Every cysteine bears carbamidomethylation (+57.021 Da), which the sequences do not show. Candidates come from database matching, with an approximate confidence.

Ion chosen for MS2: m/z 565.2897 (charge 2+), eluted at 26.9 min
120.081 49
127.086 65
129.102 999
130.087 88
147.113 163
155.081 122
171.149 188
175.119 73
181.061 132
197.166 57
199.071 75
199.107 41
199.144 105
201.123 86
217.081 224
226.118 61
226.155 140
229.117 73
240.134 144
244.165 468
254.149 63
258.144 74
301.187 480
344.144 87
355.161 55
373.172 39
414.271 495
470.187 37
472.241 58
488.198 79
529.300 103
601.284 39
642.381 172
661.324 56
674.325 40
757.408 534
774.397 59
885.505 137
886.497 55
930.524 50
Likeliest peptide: DEKDLDLGPK (99%)
Modified residues: none
Chemical formula: C48H80N12O19
Share of listed intensity explained: 82%
Bond coverage: 8 of 9
Precursor neutral mass: 1128.565 Da
Annotation:
mz,ion
147.113,y1
244.165,y2
301.187,y3
414.271,y4
529.300,y5
642.381,y6
757.408,y7
885.505,y8
373.172,b3
488.198,b4
601.284,b5
129.102,y1-H2O
130.087,y1-NH3
226.155,y2-H2O
355.161,b3-H2O
470.187,b4-H2O
217.081,a2
127.086,internal GP-CO
155.081,internal GP
201.123,internal DL-CO
229.117,internal DL
240.134,internal EK-H2O
258.144,internal EK
344.144,internal DLD
472.241,internal KDLD

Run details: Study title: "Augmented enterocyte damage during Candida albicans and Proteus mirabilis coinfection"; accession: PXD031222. The study's record names Candida albicans and Proteus mirabilis HI4320. The sample: strain: HI4320; medium: KBM cell culture medium; treatment: none (unconditioned medium); time: 5 h. Digest: trypsin. Note that the instrument was Q Exactive HF.